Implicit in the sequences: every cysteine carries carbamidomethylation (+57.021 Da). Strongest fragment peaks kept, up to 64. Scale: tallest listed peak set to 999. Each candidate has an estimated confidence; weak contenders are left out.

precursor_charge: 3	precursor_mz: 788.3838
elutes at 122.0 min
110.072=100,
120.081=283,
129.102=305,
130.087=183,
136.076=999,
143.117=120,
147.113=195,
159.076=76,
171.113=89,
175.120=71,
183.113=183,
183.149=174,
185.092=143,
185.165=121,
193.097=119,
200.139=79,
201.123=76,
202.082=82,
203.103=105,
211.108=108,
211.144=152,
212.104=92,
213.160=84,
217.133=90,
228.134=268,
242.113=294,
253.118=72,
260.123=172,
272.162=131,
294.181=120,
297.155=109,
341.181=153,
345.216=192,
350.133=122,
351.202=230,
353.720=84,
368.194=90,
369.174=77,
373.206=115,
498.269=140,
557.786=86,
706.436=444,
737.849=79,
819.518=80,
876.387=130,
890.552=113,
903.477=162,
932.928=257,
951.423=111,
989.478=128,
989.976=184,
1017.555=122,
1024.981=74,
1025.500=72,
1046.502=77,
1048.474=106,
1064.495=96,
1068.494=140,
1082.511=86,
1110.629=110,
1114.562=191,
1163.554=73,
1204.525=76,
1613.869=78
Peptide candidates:
  LNSAIIYDRDYTYNYFGFK (99%)
Mods: none
Molecular formula: C112H155N25O32
Monoisotopic mass: 2362.1270 Da
Intensity explained: 43%
Bonds covered: 9 of 18
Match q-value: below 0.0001
Order not shown by the fragments: L1-N2, Y7-Y15
Peak labels: 147.113 (y1); 294.181 (y2); 351.202 (y3); 498.269 (y4); 876.387 (y13^2); 932.928 (y14^2); 989.478 (y15^2); 1024.981 (y16^2); 228.134 (b2); 129.102 (y1-H2O); 130.087 (y1-NH3); 211.108 (b2-NH3); 297.155 (b3-H2O); 368.194 (b4-H2O); 369.174 (b4-NH3); 200.139 (a2); 272.162 (int SAI); 120.081 (immonium F); 136.076 (immonium Y); 989.976 (y15^2 13C)

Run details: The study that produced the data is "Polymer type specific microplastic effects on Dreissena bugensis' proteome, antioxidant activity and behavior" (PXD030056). Source species: Dreissena rostriformis bugensis. Experimental condition: material: digestive gland. Proteolysis was carried out with trypsin. Instrument: Q Exactive HF-X.